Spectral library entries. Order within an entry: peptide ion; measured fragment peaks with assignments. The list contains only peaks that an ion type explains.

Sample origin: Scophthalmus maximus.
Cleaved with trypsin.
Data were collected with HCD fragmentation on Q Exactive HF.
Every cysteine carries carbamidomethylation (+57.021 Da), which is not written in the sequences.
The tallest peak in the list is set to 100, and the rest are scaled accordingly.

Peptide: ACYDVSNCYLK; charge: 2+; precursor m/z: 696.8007
<peaks>
129.103  10 [y1-H2O]
130.086  6 [y1-NH3]
133.043  8 [imm(C(cam))]
136.076  36 [imm(Y)]
147.113  16 [y1]
202.084  2 [int(SN)]
204.080  33 [a2]
232.075  92 [b2]
260.197  7 [y2]
279.100  5 [int(YD)]
296.108  12 [int(CY-CO)]
324.100  4 [int(CY)]
362.116  3 [int(SNC)]
395.140  5 [b3]
423.262  7 [y3]
439.128  12 [int(CYD)]
510.161  12 [b4]
583.291  11 [y4]
784.366  68 [y6]
866.414  3 [y7-NH3]
883.434  36 [y7]
980.453  3 [y8-H2O]
981.440  3 [y8-NH3]
998.461  69 [y8]
1144.495  5 [y9-NH3]
1161.525  100 [y9]
</peaks>
Est. probability: 0.99